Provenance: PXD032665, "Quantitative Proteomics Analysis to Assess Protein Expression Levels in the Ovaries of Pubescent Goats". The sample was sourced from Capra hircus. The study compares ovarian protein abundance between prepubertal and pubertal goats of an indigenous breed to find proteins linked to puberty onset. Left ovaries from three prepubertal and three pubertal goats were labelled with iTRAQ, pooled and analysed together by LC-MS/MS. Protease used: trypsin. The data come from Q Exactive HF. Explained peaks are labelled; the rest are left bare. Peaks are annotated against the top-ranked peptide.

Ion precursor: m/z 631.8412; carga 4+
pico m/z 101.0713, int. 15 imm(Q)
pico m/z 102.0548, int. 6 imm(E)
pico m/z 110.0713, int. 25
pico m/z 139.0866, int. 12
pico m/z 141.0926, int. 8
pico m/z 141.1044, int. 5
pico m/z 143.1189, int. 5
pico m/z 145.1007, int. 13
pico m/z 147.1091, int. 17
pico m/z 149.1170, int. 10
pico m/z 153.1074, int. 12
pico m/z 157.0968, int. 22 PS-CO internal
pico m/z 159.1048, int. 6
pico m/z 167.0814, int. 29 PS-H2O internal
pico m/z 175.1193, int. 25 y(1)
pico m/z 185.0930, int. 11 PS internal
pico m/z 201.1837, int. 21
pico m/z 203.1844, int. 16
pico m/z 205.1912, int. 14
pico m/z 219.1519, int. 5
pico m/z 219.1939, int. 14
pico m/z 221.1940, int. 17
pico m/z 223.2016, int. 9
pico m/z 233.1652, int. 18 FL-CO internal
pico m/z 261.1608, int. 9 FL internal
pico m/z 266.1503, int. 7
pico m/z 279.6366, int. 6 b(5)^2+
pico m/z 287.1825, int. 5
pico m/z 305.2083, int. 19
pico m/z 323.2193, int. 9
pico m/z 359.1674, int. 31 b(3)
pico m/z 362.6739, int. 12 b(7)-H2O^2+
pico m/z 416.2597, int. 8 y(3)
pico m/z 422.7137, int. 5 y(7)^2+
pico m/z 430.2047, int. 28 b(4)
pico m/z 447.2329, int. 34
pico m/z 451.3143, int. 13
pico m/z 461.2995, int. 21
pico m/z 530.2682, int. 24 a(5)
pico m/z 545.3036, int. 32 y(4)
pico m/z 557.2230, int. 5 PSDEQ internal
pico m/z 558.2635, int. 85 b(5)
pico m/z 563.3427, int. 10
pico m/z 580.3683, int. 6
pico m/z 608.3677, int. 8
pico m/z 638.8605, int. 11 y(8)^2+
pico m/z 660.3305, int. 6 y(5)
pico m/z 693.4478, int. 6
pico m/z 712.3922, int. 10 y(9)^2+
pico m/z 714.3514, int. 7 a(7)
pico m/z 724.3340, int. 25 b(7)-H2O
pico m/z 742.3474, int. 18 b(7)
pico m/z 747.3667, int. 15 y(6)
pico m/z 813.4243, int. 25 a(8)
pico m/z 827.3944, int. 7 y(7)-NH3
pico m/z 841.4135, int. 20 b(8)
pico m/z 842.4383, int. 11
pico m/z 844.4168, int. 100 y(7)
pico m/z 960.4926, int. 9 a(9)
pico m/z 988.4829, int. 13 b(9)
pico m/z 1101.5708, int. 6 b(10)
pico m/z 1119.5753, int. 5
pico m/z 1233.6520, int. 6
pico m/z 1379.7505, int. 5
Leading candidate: RSDAQPSVFLFK[iTRAQ8plex]PSDEQLR
Conf.: firm
Chemical formula: C105[13C]7H178N31[15N]O34 | Protein: Ig-like domain-containing protein (A0A8C2NQS3) | Protein's organism: Capra hircus | Order taken from the database: R1-D3, P6-S7, Q17-L18